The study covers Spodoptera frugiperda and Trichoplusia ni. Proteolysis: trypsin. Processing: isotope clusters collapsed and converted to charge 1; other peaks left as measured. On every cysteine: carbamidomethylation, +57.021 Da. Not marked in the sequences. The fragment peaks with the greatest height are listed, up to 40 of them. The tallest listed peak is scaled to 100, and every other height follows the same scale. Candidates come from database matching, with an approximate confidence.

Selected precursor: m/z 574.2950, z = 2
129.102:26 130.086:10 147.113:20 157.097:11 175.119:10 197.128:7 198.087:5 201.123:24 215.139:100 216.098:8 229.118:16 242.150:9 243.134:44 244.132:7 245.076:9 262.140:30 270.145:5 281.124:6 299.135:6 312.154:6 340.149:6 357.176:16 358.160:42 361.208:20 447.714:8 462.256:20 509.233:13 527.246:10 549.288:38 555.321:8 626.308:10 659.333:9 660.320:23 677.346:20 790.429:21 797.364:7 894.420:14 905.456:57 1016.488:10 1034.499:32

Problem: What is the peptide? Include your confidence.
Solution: IEDIQSTVDK, 99%

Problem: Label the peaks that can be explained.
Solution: 215.139: a_2; 905.456: y_8; 243.134: b_2; 358.160: b_3; 549.288: y_5; 1034.499: y_9; 262.140: y_2; 129.102: y_1-H2O; 201.123: int TV; 660.320: y_6-NH3; 790.429: y_7; 677.346: y_6; 361.208: y_3; 147.113: y_1; 462.256: y_4; 229.118: int DI; 357.176: int DIQ; 1016.488: y_9-H2O; 130.086: y_1-NH3; 245.076: int ED; 659.333: y_6-H2O; 242.150: int IQ; 216.098: int QS; 244.132: y_2-H2O; 340.149: b_3-H2O; 198.087: int QS-H2O

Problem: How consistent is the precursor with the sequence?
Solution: We calculate m/z 574.2957, so the error is -1.2 ppm.

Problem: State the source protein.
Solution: Presequence protease, mitochondrial (SFRICE_041661, A0A2H1W6R8, Spodoptera frugiperda), residues 754 to 763 (shared; other genes: 1).

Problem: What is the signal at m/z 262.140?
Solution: You are looking at y_2 at m/z 262.140, which corresponds to the last 2 residues (DK), charge 1+.